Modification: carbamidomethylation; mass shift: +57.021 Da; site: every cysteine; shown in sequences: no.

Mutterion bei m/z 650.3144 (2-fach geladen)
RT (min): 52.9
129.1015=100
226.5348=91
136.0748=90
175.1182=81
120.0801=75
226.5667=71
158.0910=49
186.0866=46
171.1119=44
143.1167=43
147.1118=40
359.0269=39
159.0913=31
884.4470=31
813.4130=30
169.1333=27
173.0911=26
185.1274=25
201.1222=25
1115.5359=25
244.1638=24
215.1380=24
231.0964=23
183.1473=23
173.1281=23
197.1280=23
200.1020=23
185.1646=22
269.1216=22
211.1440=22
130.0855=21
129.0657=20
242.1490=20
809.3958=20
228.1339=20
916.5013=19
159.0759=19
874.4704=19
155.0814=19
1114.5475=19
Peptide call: NATEAGAYDFIK
Confidence: 90%
Molecular formula: C58H86N14O20; Theoretical neutral mass: 1298.6143 Da; Intensity explained: 39%; Backbone bonds with an ion: 4 of 11; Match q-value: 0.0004; Observed mass: 1298.614 Da; Residues whose order the peaks leave open: N1-A2, T3-E4, G6-I11
Fragment matches:
- 120.08: imm(F)
- 129.10: y1-H2O
- 130.09: y1-NH3
- 136.07: imm(Y)
- 147.11: y1
- 158.09: a2
- 186.09: b2
- 200.10: internal AGA
- 269.12: b3-H2O
- 813.41: y7
- 884.45: y8
- 1114.55: y10

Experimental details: Proteins run on SDS-PAGE (short or long migration), excised from a single band, with or without cysteine reduction/alkylation, trypsin digestion; Orbitrap Exploris 480 data-dependent acquisition. The sample: material: tomb wall material. The protein sample was treated with trypsin for digestion. Recorded on Orbitrap Exploris 480.